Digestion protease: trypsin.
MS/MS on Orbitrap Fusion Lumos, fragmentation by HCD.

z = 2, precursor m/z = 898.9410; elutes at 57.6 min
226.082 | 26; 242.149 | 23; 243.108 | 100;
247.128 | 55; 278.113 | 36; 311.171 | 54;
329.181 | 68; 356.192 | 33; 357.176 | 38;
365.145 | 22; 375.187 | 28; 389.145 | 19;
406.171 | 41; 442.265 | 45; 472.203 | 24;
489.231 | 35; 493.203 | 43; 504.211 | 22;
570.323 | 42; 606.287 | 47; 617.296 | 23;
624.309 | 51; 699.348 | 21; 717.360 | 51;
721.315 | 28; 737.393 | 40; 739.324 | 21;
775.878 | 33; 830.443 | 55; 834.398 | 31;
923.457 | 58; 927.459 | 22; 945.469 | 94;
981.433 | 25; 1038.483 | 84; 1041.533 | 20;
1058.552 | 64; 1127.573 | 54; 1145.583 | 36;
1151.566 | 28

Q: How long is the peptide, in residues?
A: 15 residues long.

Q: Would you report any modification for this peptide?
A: Yes. To be listed: oxidation on M6.

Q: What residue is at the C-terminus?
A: Aspartate, written D.

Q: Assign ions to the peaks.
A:
  242.149 int(QL)
  243.108 int(NQ)
  247.128 y2+
  278.113 int(YN)
  311.171 b3-H2O+
  329.181 b3+
  356.192 int(NQL)
  357.176 y3-H2O+
  365.145 int(SYN)
  375.187 y3+
  406.171 int(YNQ)
  442.265 b4+
  472.203 y4-NH3+
  489.231 y4+
  493.203 int(SYNQ)
  504.211 int(QM[+15.9949]LD)
  570.323 b5+
  699.348 b6-H2O+
  717.360 b6+
  721.315 y6-H2O+
  739.324 y6+
  830.443 b7+
  834.398 y7-H2O+
  927.459 b8-H2O+
  945.469 b8+
  1041.533 b9-NH3+
  1058.552 b9+
  1127.573 b10-H2O+
  1145.583 b10+

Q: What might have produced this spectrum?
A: LSQLQM[+15.9949]LDLSYNQLD
Conf.: secure

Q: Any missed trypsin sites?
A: None were missed.

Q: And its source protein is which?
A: MDIS1-interacting receptor like kinase 2 (MIK2, Q8VZG8), residues 597 to 611 (other genes whose proteins hold it: 4).

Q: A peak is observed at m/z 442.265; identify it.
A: m/z 442.265 is due to b4+, that is, the first 4 residues (LSQL), charge 1+.